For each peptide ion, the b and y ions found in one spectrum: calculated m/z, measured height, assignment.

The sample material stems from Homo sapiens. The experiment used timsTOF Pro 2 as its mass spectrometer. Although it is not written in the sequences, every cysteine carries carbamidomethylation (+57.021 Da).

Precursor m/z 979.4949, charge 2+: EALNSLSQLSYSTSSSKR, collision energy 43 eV
• 1330.660 / 33 <y12>
• 1243.628 / 100 <y11>
• 1115.569 / 57 <y10>
• 1043.537 / 75 <b10>
• 1002.485 / 42 <y9>
• 915.453 / 35 <y8>
• 752.390 / 35 <y7>
• 715.362 / 62 <b7>
• 477.278 / 58 <y4>
• 314.171 / 38 <b3>

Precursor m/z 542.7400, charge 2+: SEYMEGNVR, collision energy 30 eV
• 868.398 / 54 <y7>
• 705.335 / 74 <y6>
• 574.294 / 95 <y5>
• 445.252 / 100 <y4>
• 388.230 / 20 <y3>
• 380.145 / 28 <b3>

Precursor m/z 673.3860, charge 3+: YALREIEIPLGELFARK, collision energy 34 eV
• 1030.604 / 79 <y9>
• 933.552 / 71 <y8>
• 572.348 / 100 <y10++>
• 521.319 / 58 <y4>
• 515.806 / 87 <y9++>

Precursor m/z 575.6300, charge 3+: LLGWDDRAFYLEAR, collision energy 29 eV
• 749.857 / 100 <y12++>
• 721.347 / 23 <y11++>
• 651.346 / 41 <y5>
• 628.307 / 14 <y10++>
• 570.793 / 63 <y9++>
• 513.280 / 20 <y8++>
• 246.156 / 54 <y2>

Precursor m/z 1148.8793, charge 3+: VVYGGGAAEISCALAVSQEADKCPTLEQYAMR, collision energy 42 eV
• 1623.747 / 14 <y30++>
• 1542.215 / 13 <y29++>
• 1421.164 / 15 <y25++>
• 1396.671 / 63 <y11>
• 1385.646 / 57 <y24++>
• 1321.125 / 29 <y23++>
• 1268.576 / 31 <y10>
• 1264.583 / 56 <y22++>
• 1221.067 / 39 <y21++>
• 1164.535 / 26 <b12>
• 1141.051 / 13 <y20++>
• 1108.546 / 27 <y9>
• 1048.991 / 45 <y18++>
• 963.938 / 26 <y16++>
• 917.473 / 74 <b10>
• 804.389 / 39 <b9>
• 698.839 / 15 <y11++>
• 675.346 / 35 <b8>
• 604.309 / 100 <b7>
• 533.272 / 13 <b6>
• 506.250 / 25 <y8++>
• 476.250 / 67 <b5>
• 419.229 / 14 <b4>
• 377.197 / 27 <y3>
• 362.207 / 75 <b3>

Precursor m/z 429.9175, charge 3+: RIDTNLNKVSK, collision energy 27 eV
• 903.526 / 41 <y8>
• 827.437 / 25 <b7>
• 713.394 / 29 <b6>
• 600.310 / 100 <b5>
• 575.351 / 65 <y5>
• 571.320 / 19 <b10++>
• 486.267 / 43 <b4>
• 461.308 / 23 <y4>
• 385.219 / 60 <b3>
• 333.213 / 45 <y3>
• 270.192 / 31 <b2>
• 234.145 / 72 <y2>

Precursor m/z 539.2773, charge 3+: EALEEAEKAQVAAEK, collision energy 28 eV
• 1044.568 / 16 <y10>
• 973.531 / 13 <y9>
• 900.431 / 33 <b8>
• 844.489 / 30 <y8>
• 716.394 / 38 <y7>
• 708.372 / 13 <y13++>
• 651.830 / 24 <y12++>
• 645.357 / 52 <y6>
• 643.293 / 63 <b6>
• 587.309 / 100 <y11++>
• 522.788 / 98 <y10++>
• 517.298 / 12 <y5>
• 487.269 / 27 <y9++>
• 443.214 / 61 <b4>
• 422.748 / 55 <y8++>
• 418.230 / 35 <y4>
• 358.701 / 30 <y7++>
• 347.193 / 12 <y3>

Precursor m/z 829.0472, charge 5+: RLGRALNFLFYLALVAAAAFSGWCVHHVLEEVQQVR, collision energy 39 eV
• 1632.828 / 17 <y13>
• 1373.728 / 34 <y11>
• 1339.187 / 10 <y24++>
• 1303.668 / 19 <y23++>
• 1236.670 / 31 <y10>
• 1197.592 / 19 <y21++>
• 1162.074 / 36 <y20++>
• 1126.555 / 57 <y19++>
• 1099.611 / 9 <y9>
• 1091.036 / 63 <y18++>
• 1055.518 / 18 <y17++>
• 1016.596 / 24 <b19++>
• 1000.542 / 34 <y8>
• 981.984 / 57 <y16++>
• 981.078 / 22 <b18++>
• 945.559 / 7 <b17++>
• 938.468 / 44 <y15++>
• 910.041 / 30 <b16++>
• 887.458 / 22 <y7>
• 874.522 / 8 <b15++>
• 824.988 / 98 <b14++>
• 816.917 / 9 <y13++>
• 768.446 / 100 <b13++>
• 736.902 / 7 <y12++>
• 732.927 / 56 <b12++>
• 676.385 / 100 <b11++>
• 629.373 / 43 <y5>
• 618.838 / 22 <y10++>
• 594.854 / 72 <b10++>
• 550.309 / 27 <y9++>
• 530.305 / 9 <y4>
• 521.319 / 8 <b9++>
• 464.777 / 24 <b8++>
• 402.246 / 7 <y3>

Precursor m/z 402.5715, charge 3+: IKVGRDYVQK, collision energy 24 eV
• 865.453 / 29 <y7>
• 832.468 / 27 <b7>
• 669.404 / 13 <b6>
• 554.377 / 72 <b5>
• 546.812 / 95 <y9++>
• 482.764 / 67 <y8++>
• 433.230 / 74 <y7++>
• 341.255 / 29 <b3>
• 242.186 / 100 <b2>

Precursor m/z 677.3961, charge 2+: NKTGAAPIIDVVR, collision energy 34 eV
• 1111.647 / 100 <y11>
• 1010.599 / 89 <y10>
• 953.578 / 34 <y9>
• 882.541 / 44 <y8>
• 866.509 / 11 <b9>
• 811.504 / 58 <y7>
• 753.425 / 33 <b8>
• 714.451 / 72 <y6>
• 640.341 / 19 <b7>
• 601.367 / 17 <y5>
• 543.289 / 33 <b6>
• 488.283 / 65 <y4>
• 472.251 / 53 <b5>
• 373.256 / 18 <y3>
• 344.193 / 39 <b3>
• 243.145 / 24 <b2>

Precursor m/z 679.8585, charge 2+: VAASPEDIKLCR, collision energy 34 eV
• 1188.604 / 44 <y10>
• 1117.567 / 29 <y9>
• 1030.535 / 100 <y8>
• 933.482 / 9 <y7>
• 804.440 / 9 <y6>
• 783.388 / 10 <b8>
• 689.413 / 32 <y5>
• 670.304 / 9 <b7>
• 576.329 / 24 <y4>
• 448.234 / 20 <y3>
• 335.150 / 21 <y2>
• 329.182 / 41 <b4>
• 242.150 / 51 <b3>

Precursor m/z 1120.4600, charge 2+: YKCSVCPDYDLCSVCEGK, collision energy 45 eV
• 1602.623 / 40 <y13>
• 1442.593 / 46 <y12>
• 1401.581 / 21 <b11>
• 1230.513 / 65 <y10>
• 1010.407 / 98 <b8>
• 839.339 / 21 <y7>
• 798.327 / 44 <b6>
• 679.308 / 50 <y6>
• 638.297 / 88 <b5>
• 539.228 / 100 <b4>
• 493.208 / 44 <y4>
• 292.166 / 90 <b2>